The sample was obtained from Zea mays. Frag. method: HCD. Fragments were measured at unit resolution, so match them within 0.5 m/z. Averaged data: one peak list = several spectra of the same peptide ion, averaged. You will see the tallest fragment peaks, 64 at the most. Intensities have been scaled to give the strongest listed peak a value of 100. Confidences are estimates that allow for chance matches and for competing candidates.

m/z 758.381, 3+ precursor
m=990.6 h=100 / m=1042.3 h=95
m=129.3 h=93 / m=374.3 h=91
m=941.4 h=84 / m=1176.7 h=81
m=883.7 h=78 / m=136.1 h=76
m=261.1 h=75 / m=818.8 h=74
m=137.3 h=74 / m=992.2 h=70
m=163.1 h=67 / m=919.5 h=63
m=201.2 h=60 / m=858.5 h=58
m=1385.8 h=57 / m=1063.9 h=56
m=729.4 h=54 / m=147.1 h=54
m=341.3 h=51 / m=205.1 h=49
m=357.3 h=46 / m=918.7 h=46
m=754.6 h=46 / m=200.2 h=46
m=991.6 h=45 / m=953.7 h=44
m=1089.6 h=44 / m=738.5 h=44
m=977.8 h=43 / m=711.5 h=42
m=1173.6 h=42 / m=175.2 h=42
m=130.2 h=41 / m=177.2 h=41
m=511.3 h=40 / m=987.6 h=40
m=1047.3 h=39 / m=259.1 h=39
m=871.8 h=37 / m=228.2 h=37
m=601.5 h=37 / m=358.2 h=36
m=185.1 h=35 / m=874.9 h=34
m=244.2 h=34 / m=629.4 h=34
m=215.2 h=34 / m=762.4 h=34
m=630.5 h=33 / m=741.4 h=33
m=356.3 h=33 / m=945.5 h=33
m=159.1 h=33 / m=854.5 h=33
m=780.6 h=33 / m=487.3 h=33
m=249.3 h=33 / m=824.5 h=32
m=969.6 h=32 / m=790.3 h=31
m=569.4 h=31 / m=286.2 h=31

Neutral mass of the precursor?
Neutral mass = 3 × (m/z − 1.00728) = 2272.121 Da.

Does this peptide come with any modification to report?
No, none to report.

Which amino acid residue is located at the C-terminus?
Lysine (K)

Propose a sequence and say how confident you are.
FGDGSSSHIGLDLEEELILNK - 0.99

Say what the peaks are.
147.1 [y1], 177.2 [a2], 205.1 [b2], 261.1 [y2], 356.3 [y3-H2O], 374.3 [y3], 487.3 [y4], 729.4 [y6], 818.8 [y14²⁺], 858.5 [y7], 977.8 [y18²⁺], 987.6 [y8], 1063.9 [y20²⁺ or b20²⁺], 1173.6 [b12], 1385.8 [y12]

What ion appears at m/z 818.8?
Ion y14²⁺ is the peak at m/z 818.8: the last 14 residues (HIGLDLEEELILNK), charge 2+.

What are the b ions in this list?
b2 and b12.

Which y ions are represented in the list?
y1, y2, y3, y4, y6, y7, y8, y12, y14 and y18.